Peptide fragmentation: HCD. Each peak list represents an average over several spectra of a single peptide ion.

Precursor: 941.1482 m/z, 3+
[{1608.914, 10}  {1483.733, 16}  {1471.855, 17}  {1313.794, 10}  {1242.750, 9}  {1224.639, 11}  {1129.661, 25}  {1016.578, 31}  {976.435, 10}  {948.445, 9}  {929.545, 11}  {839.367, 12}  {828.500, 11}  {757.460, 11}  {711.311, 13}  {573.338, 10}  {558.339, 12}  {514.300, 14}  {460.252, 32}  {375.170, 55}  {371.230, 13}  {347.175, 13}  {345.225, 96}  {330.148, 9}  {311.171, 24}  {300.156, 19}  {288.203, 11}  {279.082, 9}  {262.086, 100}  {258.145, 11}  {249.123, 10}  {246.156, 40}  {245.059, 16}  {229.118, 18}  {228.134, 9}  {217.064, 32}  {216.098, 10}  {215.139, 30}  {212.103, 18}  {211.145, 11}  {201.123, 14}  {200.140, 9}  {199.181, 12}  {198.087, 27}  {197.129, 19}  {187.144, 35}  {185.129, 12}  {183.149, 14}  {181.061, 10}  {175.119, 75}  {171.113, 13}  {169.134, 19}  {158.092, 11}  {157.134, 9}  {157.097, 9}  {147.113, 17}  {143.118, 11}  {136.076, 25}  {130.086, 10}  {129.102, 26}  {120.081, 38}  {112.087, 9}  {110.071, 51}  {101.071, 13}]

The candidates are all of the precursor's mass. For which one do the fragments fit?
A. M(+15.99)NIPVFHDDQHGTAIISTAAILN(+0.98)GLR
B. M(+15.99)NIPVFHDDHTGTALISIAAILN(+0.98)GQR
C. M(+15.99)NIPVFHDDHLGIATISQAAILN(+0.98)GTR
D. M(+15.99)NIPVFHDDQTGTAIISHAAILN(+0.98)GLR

It is A, M(+15.99)NIPVFHDDQHGTAIISTAAILN(+0.98)GLR. For the b and y ions, the match counts are 16 for A, 3 for B, 3 for C and 10 for D.

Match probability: 99%
Peak annotations: 101.07: imm. Q | 110.07: imm. H | 112.09: imm. R-NH3 | 120.08: imm. F | 143.12: internal-GL-CO | 157.13: internal-AI-CO | 158.09: y1-NH3 | 169.13: internal-PV-CO | 171.11: internal-GL | 175.12: y1 | 183.15: internal-IP-CO | 185.13: internal-AI | 197.13: internal-PV | 198.09: b2-CH4SO | 200.14: internal-NI-CO | 201.12: internal-IS | 211.15: internal-IP | 228.13: internal-NI | 229.12: internal-LN(+0.98) | 245.06: b2-NH3 | 262.09: b2 | 288.20: y2 | 311.17: b3-CH4SO | 345.23: y3 | 347.18: a3 | 375.17: b3 | 460.25: y4 | 573.34: y5 | 711.31: internal-PVFHDD | 757.46: y7 | 828.50: y8 | 929.55: y9 | 1016.58: y10 | 1129.66: y11 | 1242.75: y12 | 1313.79: y13 | 1471.86: y15 | 1608.91: y16